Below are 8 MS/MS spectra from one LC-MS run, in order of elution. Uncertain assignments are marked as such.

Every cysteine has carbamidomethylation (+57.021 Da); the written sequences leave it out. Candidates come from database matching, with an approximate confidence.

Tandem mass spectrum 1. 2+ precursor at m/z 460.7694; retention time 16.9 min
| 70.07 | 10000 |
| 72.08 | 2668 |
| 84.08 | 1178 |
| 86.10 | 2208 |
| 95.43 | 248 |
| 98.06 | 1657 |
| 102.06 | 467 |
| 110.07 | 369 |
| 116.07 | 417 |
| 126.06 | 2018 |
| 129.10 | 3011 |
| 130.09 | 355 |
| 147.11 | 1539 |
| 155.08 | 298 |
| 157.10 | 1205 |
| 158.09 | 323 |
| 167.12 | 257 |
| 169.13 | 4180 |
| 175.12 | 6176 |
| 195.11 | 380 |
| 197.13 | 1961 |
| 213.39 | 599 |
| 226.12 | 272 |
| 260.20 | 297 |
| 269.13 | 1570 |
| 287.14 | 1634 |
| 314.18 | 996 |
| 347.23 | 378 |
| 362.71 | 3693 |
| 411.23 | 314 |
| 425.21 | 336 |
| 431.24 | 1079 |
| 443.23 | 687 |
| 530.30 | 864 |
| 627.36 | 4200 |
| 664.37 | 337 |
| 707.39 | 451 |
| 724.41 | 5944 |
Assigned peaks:
70.07	imm(P)
72.08	imm(V)
129.10	internal VG-28
157.10	internal VG
158.09	y1-17
167.12	internal PP-28
169.13	a2
175.12	y1
195.11	internal PP
197.13	b2
314.18	y6^2
362.71	y7^2
411.23	y8^2
431.24	y4
530.30	y5
627.36	y6
707.39	y7-17
724.41	y7
Call: VPPPVGAQR (good, 95%)
Precursor mass error: +0.3 ppm
Backbone bonds with an ion: 6 of 8
Neutral mass: 919.524 Da
Order not shown by the fragments: G6-Q8

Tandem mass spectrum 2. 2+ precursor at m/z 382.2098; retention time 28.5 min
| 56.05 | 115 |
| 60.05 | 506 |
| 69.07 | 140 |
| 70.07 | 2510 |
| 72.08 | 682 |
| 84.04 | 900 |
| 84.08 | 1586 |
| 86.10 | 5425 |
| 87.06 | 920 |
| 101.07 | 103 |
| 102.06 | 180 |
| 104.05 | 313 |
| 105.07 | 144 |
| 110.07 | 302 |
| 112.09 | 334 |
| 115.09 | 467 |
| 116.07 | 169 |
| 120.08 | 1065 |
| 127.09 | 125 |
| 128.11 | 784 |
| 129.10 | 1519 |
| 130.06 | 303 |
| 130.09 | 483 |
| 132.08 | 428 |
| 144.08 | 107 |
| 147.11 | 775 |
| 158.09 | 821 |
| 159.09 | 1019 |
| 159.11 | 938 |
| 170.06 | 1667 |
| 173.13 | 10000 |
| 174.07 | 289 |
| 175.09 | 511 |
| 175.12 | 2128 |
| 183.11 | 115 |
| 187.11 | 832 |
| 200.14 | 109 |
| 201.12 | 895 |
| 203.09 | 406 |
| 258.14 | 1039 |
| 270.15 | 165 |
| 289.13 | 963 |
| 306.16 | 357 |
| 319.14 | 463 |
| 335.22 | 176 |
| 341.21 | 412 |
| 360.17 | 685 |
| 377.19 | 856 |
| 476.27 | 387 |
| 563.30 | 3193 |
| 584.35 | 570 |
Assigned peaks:
60.05	a1
72.08	imm(V)
86.10	imm(L/I)
104.05	imm(M)
112.09	imm(R-17)
158.09	y1-17
159.11	internal SV-28
173.13	a2
175.09	internal AM-28
175.12	y1
183.11	b2-18
187.11	internal SV
201.12	b2
203.09	internal AM
258.14	internal SVA
270.15	b3-18
289.13	y2-17
306.16	y2
360.17	y3-17
377.19	y3
476.27	y4
563.30	y5
Call: SISVAMR (good, 90%)
Precursor mass error: -1.0 ppm
Backbone bonds with an ion: 5 of 6
Neutral mass: 762.405 Da
Order not shown by the fragments: S1-I2

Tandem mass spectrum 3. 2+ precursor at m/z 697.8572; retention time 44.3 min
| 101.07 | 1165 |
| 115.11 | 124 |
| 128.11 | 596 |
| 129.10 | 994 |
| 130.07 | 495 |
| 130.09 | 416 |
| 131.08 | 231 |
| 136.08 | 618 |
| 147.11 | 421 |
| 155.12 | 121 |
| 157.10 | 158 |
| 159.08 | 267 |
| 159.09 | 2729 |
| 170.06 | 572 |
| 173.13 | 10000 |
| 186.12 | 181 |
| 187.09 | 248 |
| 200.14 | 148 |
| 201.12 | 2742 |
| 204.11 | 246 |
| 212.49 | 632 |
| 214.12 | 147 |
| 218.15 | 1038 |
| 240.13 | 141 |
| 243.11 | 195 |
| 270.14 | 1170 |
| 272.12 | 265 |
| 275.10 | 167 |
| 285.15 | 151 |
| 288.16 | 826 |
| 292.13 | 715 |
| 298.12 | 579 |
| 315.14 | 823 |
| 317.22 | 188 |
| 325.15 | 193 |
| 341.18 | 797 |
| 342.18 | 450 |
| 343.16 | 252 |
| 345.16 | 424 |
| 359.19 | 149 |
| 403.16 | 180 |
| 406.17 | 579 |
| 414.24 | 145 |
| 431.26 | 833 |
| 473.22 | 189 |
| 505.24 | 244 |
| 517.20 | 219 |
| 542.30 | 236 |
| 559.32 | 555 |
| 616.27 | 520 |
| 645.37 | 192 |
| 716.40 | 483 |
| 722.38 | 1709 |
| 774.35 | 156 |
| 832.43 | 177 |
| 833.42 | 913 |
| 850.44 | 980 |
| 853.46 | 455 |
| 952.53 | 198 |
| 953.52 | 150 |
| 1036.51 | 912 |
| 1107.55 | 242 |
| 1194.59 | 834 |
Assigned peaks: none made
Call: not identified
Neutral mass: 1393.700 Da

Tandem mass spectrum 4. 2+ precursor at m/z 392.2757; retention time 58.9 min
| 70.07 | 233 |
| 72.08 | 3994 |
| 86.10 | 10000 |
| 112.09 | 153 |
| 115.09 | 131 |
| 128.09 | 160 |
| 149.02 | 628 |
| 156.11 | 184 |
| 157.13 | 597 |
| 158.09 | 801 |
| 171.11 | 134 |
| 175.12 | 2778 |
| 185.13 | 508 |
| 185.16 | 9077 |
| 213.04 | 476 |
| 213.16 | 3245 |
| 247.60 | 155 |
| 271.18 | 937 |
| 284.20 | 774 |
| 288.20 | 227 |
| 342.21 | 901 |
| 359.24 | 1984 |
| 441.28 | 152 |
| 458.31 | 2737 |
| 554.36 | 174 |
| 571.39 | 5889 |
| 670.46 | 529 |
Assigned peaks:
72.08	imm(V)
86.10	imm(L/I)
112.09	imm(R-17)
157.13	internal LA-28
158.09	y1-17
175.12	y1
185.13	internal LA
185.16	a2
213.16	b2
271.18	y2-17
284.20	internal VLA
288.20	y2
342.21	y3-17
359.24	y3
554.36	y5-17
571.39	y5
670.46	y6
Call: IVVLALR (fair, 70%); else IVLVALR (speculative, 25%)
Two adjacent residues could be the other way round.
Neutral mass: 782.537 Da

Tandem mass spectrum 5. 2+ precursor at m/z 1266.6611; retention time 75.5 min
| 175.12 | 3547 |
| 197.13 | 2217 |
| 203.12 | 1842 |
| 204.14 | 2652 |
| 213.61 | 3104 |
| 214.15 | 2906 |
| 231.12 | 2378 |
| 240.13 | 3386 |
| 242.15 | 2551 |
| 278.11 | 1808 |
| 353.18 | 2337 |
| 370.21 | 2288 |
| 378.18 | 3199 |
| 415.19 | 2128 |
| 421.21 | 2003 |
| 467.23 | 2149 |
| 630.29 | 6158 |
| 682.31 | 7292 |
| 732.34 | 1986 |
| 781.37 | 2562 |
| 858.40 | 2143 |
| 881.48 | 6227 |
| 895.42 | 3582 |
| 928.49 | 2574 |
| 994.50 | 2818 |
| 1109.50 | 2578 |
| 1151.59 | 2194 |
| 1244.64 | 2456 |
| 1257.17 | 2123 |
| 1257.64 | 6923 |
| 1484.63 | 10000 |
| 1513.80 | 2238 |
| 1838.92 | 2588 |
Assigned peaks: none made
Call: none found
Neutral mass: 2531.308 Da

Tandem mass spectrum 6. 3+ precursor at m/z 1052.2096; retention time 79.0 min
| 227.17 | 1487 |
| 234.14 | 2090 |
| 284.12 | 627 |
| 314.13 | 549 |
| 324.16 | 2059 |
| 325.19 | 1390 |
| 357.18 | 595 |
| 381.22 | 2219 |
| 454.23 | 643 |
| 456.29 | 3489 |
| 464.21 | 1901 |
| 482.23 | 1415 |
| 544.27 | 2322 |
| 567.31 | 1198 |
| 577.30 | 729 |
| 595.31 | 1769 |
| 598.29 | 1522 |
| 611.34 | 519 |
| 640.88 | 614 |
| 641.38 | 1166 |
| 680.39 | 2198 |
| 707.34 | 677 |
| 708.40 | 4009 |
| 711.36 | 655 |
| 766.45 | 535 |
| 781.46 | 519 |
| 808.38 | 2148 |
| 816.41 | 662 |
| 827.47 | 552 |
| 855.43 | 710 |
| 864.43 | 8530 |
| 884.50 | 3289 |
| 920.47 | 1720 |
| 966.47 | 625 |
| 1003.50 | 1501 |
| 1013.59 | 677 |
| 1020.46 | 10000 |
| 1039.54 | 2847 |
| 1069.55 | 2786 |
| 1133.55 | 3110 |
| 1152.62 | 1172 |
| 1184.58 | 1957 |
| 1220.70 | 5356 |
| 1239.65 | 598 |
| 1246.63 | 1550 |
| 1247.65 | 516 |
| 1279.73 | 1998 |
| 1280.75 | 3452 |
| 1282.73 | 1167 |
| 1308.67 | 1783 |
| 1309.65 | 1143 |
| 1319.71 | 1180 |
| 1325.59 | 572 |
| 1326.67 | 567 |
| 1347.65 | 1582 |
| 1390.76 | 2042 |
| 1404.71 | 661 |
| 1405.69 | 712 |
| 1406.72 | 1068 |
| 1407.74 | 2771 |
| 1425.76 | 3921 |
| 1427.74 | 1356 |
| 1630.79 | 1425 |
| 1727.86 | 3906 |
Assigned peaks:
234.14	y2
314.13	internal PDT
325.19	internal PNL
381.22	y3
454.23	internal EPNL
544.27	y4
707.34	y5
766.45	b7
808.38	y6
1020.46	y8
1039.54	b10
1133.55	y9
1152.62	b11
1246.63	y10
1308.67	y24^2
1404.71	y12
Call: LKAEPNLSGEITSIPAEGTLLPDTYYFSK (good, 90%)
Precursor mass error: -1.6 ppm
Backbone bonds with an ion: 13 of 28
Neutral mass: 3153.607 Da
Order not shown by the fragments: L1-P5, N6-L7, S8-E10, T12-E17, G18-T19, P22-D23, S28-K29

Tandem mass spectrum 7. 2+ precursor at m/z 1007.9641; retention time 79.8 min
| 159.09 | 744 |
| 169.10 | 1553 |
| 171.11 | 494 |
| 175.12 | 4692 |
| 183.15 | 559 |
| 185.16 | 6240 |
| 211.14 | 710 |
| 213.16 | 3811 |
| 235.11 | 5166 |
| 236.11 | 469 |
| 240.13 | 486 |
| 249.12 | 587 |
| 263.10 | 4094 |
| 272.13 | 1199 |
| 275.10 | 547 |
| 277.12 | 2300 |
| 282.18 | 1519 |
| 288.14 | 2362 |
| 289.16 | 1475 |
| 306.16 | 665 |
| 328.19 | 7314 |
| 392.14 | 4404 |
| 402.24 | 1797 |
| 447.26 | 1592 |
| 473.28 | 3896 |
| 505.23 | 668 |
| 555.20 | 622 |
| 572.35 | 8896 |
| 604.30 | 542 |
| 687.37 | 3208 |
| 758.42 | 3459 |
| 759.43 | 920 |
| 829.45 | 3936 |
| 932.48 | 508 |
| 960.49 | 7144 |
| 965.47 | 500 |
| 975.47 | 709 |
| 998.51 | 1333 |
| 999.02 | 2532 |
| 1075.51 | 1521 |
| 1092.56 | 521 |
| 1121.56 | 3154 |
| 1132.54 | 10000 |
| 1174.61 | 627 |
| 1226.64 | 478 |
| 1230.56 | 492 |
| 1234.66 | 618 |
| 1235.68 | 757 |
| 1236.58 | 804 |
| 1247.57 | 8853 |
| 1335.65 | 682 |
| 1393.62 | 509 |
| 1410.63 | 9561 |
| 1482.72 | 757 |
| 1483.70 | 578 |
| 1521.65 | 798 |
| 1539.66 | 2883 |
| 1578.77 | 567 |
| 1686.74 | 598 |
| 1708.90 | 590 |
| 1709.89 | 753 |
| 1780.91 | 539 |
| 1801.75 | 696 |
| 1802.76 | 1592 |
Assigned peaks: none made
Call: no peptide assigned
Neutral mass: 2013.914 Da

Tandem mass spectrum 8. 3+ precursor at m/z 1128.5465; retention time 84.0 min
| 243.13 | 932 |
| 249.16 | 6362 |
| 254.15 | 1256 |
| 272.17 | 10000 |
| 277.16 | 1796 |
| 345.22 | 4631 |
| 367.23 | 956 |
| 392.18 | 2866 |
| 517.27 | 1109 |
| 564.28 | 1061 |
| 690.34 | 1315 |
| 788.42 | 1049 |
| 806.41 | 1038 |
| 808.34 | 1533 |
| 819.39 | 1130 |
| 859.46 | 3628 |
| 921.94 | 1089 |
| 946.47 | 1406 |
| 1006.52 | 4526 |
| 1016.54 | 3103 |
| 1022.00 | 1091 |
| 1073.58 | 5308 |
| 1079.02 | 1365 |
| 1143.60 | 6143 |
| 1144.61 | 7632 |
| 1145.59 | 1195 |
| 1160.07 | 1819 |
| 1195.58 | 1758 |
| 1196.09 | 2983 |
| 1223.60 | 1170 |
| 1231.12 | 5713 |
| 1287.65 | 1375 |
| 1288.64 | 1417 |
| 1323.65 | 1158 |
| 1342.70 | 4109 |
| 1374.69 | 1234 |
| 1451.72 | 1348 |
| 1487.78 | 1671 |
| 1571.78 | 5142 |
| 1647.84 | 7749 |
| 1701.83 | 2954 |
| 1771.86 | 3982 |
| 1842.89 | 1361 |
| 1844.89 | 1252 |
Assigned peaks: none made
Call: not identified
Neutral mass: 3382.618 Da

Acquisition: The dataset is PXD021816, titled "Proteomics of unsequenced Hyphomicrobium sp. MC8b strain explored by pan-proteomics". The sample material stems from Hyphomicrobium sp. MC8b. Differential label-free shotgun proteomics of the unsequenced dichloromethane-degrading bacterium Hyphomicrobium sp. MC8b grown with dichloromethane or methanol as sole carbon source (five biological replicates each in the study), searched against a pan-proteome database of 13 Hyphomicrobium genomes. The aim was to identify proteins needed for dichloromethane degradation, notably the DcmA dehalogenase. Sample details: strain: MC8b; material: cells; medium: mineral minimal medium; time: exponential phase; genome: PRJEB40967. The digest was prepared with trypsin. Recorded on Q Exactive HF.